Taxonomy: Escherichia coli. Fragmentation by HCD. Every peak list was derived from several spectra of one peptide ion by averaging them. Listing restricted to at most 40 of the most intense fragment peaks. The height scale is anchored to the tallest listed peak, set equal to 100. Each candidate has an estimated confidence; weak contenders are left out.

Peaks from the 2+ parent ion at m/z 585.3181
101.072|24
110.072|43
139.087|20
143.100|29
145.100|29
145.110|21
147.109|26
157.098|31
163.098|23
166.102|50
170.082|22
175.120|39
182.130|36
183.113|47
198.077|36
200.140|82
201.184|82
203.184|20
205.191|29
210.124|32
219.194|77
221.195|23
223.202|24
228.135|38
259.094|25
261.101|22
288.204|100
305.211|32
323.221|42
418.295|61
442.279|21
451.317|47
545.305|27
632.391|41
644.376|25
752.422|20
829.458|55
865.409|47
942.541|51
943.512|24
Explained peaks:
175.120 y1
305.211 intact tag
442.279 y4
Ranking:
  (itraq8)-YMELGPR (confidence 90%)
Modifications: an iTRAQ 8-plex tag on the N-terminus
Explained intensity: 6%
Protein match: Fumarate reductase flavoprotein subunit (frdA, P00363)
Position in protein: 282-288